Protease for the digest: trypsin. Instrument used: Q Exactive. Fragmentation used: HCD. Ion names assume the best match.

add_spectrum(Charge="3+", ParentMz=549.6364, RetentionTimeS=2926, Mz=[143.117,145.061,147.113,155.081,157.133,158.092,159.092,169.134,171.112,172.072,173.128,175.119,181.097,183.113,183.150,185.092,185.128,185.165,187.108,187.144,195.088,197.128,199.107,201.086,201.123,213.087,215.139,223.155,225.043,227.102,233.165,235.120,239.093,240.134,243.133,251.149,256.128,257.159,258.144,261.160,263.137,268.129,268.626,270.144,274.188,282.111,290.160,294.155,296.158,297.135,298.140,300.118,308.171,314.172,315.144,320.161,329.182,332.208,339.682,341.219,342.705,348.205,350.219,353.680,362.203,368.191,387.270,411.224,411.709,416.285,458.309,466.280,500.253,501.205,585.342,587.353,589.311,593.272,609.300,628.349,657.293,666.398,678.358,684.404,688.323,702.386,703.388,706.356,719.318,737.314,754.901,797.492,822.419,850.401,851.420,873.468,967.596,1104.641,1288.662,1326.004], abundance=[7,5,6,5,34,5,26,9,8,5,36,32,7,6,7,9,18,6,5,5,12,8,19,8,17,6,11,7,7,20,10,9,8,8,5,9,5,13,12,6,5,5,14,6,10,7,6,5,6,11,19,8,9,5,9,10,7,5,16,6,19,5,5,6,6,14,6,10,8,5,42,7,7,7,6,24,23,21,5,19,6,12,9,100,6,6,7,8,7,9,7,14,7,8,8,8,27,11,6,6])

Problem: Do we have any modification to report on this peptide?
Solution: No, none to report.

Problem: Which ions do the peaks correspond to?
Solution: 175.119 = y1; 274.188 = y2; 387.270 = y3; 458.309 = y4; 587.353 = y5; 684.404 = y6; 342.705 = y6 2+; 797.492 = y7; 967.596 = y9; 1104.641 = y10; 703.388 = y13 2+; 145.061 = b2; 737.314 = b8; 850.401 = b9; 158.092 = y1-NH3; 257.159 = y2-NH3; 666.398 = y6-H2O; 719.318 = b8-H2O; 678.358 = b14-H2O 2+; 282.111 = PDS-H2O internal; 294.155 = VHG internal; 296.158 = EAL-H2O internal; 298.140 = PEA internal; 300.118 = PDS internal; 308.171 = HGI internal; 314.172 = EAL internal; 411.224 = IPEA internal; 593.272 = PDSVHG internal

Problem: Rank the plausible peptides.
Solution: SGPDSVHGIIPEALVR - 90%

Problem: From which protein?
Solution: Cytokinin riboside 5'-monophosphate phosphoribohydrolase LOG1 (MMYC01_201434, A0A175W4B7), residues 79 to 94.

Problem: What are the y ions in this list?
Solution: y1, y2, y3, y4, y5, y6, y7, y9, y10 and y13.

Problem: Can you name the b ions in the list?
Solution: b2, b8 and b9.

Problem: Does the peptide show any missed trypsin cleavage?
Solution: Zero missed sites.